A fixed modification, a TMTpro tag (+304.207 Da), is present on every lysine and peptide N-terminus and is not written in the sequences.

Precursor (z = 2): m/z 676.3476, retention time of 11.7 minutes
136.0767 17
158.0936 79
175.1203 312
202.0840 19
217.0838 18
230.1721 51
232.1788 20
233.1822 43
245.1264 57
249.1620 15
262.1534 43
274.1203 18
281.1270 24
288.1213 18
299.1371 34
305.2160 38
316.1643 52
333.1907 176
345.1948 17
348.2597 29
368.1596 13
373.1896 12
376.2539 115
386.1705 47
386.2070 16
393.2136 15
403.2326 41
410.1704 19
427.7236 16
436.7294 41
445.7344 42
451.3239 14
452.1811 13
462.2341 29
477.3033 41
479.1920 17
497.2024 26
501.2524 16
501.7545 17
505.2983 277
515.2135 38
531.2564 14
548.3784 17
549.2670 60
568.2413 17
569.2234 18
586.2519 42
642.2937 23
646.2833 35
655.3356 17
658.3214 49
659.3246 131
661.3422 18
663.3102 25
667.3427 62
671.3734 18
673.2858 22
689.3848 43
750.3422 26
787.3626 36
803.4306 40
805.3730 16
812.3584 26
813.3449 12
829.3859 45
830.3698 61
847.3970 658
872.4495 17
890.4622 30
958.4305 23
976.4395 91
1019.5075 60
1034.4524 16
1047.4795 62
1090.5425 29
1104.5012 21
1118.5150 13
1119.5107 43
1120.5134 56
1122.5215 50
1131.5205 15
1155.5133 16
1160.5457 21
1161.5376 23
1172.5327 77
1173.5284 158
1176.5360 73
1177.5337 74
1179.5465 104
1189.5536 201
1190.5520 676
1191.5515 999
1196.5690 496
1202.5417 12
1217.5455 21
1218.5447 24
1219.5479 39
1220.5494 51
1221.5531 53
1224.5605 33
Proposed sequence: AEPSNSEASR
Certainty: near certain
PTMs: only the fixed ones; Share of listed intensity explained: 39%; Bonds covered: 9 of 9; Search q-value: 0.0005; Protein: Rho GTPase-activating protein 32 (Arhgap32, Q811P8); Position in protein: 1275-1284; Measured neutral mass: 1350.681 Da; Order not fixed by the main ion series: none
Ion assignments: y1 (175.1203); y2 (262.1534); y3 (333.1907); y4 (462.2341); y5 (549.2670); y6 (663.3102); y7 (750.3422); y8 (847.3970); y9 (976.4395); b1 (376.2539); b2 (505.2983); b4 (689.3848); b5 (803.4306); b6 (890.4622); b7 (1019.5075); b8 (1090.5425); y1-NH3 (158.0936); y2-NH3 (245.1264); y3-NH3 (316.1643); y5-H2O (531.2564); y6-NH3 (646.2833); y8-H2O (829.3859); y8-NH3 (830.3698); y9-H2O (958.4305); b4-H2O (671.3734); b6-H2O (872.4495); b9-NH3 (1160.5457); a1 (348.2597); a2 (477.3033); prec-H2O²⁺ (667.3427); PSN-H2O internal (281.1270); SEA internal (288.1213); PSN internal (299.1371); PSNS internal (386.1705); PSNSE internal (515.2135); PSNSEA internal (586.2519); intact tag (305.2160)

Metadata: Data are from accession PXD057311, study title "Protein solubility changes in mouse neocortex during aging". Source species: Mus musculus. The study examines how protein solubility changes in mouse neocortex during aging, profiling the insoluble proteome (insolubilome) as a readout of proteostasis. Neocortex tissue fractions from mice of different ages were labelled with 18-plex TMT, pooled and fractionated, so every run contains all conditions. Enzymatic digestion was performed using trypsin. Instrument and fragmentation method: Orbitrap Exploris 480, HCD.